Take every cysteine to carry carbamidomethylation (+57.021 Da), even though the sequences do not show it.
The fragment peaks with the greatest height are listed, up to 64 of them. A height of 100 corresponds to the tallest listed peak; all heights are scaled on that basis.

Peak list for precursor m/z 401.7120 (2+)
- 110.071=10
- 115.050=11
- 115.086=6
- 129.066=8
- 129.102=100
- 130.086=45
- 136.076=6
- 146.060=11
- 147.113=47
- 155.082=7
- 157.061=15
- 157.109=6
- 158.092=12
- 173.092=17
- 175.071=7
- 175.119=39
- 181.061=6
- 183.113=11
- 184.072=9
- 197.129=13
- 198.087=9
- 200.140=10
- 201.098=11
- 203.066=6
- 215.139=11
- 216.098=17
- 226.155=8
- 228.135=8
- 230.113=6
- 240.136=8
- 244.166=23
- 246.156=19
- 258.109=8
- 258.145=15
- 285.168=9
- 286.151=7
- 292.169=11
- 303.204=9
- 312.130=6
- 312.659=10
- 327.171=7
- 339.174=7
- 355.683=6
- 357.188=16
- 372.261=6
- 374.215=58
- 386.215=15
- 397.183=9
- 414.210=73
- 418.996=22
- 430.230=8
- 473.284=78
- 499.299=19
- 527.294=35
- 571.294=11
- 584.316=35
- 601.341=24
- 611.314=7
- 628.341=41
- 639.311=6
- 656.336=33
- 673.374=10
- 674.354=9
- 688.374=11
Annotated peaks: 115.050 b2; 157.109 y1-H2O; 158.092 y1-NH3; 175.119 y1; 184.072 b3-H2O; 246.156 y2; 312.130 b4-H2O; 357.188 y3-NH3; 374.215 y3; 473.284 y4; 584.316 y5-NH3; 601.341 y5; 688.374 y6
Candidate: GGSQVQAR
Est. probability: 99%
Formula: C31H55N13O12; Theoretical neutral mass: 801.4093 Da; Share of listed intensity explained: 28%; Cleavages seen: 6 of 7; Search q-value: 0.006; From protein: SURP and G-patch domain-containing protein 2 (SUGP2, Q8IX01); Protein positions: 205-212; Species: Homo sapiens; Measured neutral mass: 801.409 Da

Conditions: The sample was sourced from Homo sapiens. The digesting enzyme was trypsin. Measured on Orbitrap Fusion Lumos (HCD).